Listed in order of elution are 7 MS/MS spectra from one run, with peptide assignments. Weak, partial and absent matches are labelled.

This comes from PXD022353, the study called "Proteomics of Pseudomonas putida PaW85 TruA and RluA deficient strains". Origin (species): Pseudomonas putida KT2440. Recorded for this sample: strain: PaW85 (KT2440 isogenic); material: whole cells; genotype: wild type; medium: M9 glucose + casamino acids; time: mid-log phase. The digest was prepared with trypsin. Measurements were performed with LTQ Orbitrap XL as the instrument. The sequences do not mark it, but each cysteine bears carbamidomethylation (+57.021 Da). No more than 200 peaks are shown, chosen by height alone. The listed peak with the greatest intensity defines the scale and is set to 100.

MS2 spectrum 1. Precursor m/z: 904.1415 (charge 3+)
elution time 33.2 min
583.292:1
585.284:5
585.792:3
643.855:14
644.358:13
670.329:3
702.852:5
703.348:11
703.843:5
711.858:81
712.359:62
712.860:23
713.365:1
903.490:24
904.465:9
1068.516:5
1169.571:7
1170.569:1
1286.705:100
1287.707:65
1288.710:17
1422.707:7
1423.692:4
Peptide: no peptide assigned
Observed mass: 2709.403 Da

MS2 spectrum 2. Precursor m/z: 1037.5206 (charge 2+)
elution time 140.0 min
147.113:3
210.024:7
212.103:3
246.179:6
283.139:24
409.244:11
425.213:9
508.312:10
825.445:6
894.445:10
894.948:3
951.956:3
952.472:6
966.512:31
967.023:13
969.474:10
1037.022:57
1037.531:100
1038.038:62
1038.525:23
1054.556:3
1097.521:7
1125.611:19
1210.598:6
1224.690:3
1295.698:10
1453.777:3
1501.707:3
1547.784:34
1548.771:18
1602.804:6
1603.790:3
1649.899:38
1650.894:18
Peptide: GLN(deam)GKTYQIQGMSADVYVK selected as M+1
Est. probability: 90%
Also possible: none
Chemical formula: C91H145N23O30S
Observed mass: 2073.027 Da (M+1 peak)
Interpreted peaks: y3 (409.244), y4 (508.312), y16++ (894.445), y9 (969.474), y10 (1097.521), y14 (1602.804), y2 (246.179), y11 (1210.598), y13 (1501.707), y17++ (951.956), y16++ isotope (894.948), y1 (147.113)

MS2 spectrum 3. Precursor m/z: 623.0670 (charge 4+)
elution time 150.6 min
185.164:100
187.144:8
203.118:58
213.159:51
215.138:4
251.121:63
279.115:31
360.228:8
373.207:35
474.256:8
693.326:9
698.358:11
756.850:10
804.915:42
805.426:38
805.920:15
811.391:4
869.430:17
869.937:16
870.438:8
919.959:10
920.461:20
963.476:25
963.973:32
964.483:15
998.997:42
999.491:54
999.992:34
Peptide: IVFMASTEGGVDIEKVAHETPEK selected as M+2
Est. probability: 75%
Also possible: IVFMASTEGGVDIEKIAHDTPEK selected as M+2 (20%)
Observed mass: 2488.239 Da (M+2 peak)
Interpreted peaks, assuming the first: a2 (185.164), FM-CO internal (251.121), y19++ isotope (999.491), b2 (213.159), y19++ (998.997), y15++ (804.915), y3 (373.207), y19++ 2nd isotope (999.992), y18++ isotope (963.973), FM internal (279.115), y18++ (963.476), y17++ isotope (920.461), y16++ (869.430), y16++ isotope (869.937), y18++ 2nd isotope (964.483), y12++ (698.358), y17++ (919.959), b3 (360.228), y4 (474.256), y16++ 2nd isotope (870.438), y7 (811.391)

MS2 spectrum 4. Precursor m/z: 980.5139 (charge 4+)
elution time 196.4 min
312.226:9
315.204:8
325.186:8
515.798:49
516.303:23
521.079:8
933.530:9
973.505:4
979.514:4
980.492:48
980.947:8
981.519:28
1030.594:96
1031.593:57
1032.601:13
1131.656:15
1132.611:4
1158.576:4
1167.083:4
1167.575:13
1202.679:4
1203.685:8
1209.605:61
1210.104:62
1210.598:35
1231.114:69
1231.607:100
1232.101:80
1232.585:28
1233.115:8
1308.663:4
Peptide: VVILGQDPYHGPGQAHGLCFSVQPGVATPPSLVNIYK selected as M+3
Est. probability: 60%
Also possible: another sequence or form (40%)
Observed mass: 3918.026 Da (M+3 peak)
Interpreted peaks: b23++ isotope (1231.607), y9 (1030.594), b23++ 2nd isotope (1232.101), b23++ (1231.114), y9 isotope (1031.593), y9++ (515.798), y9++ isotope (516.303), y10 (1131.656), y9 2nd isotope (1032.601), b22++ isotope (1167.575), b3 (312.226), y8 (933.530), VQP internal (325.186), y11 isotope (1203.685), y11 (1202.679), b22++ (1167.083), b22-NH3++ (1158.576)

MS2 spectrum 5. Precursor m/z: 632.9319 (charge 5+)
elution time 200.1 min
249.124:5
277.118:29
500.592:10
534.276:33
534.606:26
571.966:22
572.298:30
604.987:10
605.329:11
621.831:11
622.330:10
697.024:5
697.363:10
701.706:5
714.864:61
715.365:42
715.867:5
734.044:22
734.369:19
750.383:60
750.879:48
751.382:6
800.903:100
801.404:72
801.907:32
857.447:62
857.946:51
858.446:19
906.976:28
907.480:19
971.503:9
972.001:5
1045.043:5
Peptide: EGITTLASGLQFEVLTAGEGAKPTREDNVR selected as M+1
Est. probability: 85%
Also possible: another sequence or form (15%)
Chemical formula: C135H223N39O48
Observed mass: 3159.623 Da (M+1 peak)
Interpreted peaks: y15++ (800.903), y15++ isotope (801.404), y16++ (857.447), y13++ (714.864), y14++ (750.383), y16++ isotope (857.946), y14++ isotope (750.879), y13++ isotope (715.365), y15+++ (534.276), y15++ 2nd isotope (801.907), y16+++ isotope (572.298), FE internal (277.118), y17++ (906.976), y15+++ isotope (534.606), y16+++ (571.966), y16++ 2nd isotope (858.446), y17++ isotope (907.480), y11++ (621.831), y19+++ isotope (697.363), y14+++ (500.592), y17+++ (604.987), y11++ isotope (622.330), y18++ (971.503), y14++ 2nd isotope (751.382), y19+++ (697.024), y13++ 2nd isotope (715.867), y19++ (1045.043), y18++ isotope (972.001), FE-CO internal (249.124)

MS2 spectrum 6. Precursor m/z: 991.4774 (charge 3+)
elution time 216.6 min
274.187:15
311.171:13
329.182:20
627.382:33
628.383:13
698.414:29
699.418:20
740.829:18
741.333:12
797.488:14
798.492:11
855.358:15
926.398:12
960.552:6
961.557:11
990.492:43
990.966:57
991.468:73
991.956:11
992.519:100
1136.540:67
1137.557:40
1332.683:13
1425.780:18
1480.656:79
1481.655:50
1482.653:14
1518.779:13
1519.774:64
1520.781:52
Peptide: VTQM(ox)PGNFNILASTPSCPIAGMYDDVR selected as M+2
Est. probability: 50%
Also possible: another sequence or form (50%)
Observed mass: 2971.410 Da (M+2 peak)
Interpreted peaks: y13 (1480.656), y10 (1136.540), y13 isotope (1481.655), b3 (329.182), y13++ (740.829), y7 (855.358), y2 (274.187), y13 2nd isotope (1482.653), b3-H2O (311.171), y13++ isotope (741.333), y8 (926.398)

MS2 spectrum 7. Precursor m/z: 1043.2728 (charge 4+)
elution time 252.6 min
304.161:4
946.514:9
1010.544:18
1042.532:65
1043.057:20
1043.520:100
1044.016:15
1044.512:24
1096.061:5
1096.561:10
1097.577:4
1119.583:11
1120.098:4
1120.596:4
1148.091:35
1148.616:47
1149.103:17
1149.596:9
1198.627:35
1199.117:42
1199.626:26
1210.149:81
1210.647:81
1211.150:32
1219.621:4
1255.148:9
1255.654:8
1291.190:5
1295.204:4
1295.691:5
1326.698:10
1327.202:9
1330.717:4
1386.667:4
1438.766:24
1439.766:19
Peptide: QAIDSDNN(deam)QTGQMLAALTGFAQGTFASKVEVAGDKLNVTR selected as M+2
Est. probability: 15%
Also possible: QAIDSDN(deam)NQTGQMLAALTGFAQGTFASKVEVAGDKLNVTR selected as M+2 (15%); QAIDSDNNQTGQMLAALTGFAQGTFASKVEVAGDKLNVTR selected as M+3 (15%); Q(deam)AIDSDNNQTGQMLAALTGFAQGTFASKVEVAGDKLNVTR selected as M+2 (5%); another sequence or form (50%)
Observed mass: 4169.062 Da (M+2 peak)
Interpreted peaks, assuming the first: y23++ (1198.627), y22++ (1148.091), y19++ (1010.544), y21++ (1119.583), y18++ (946.514), y24++ (1255.148), y24++ isotope (1255.654)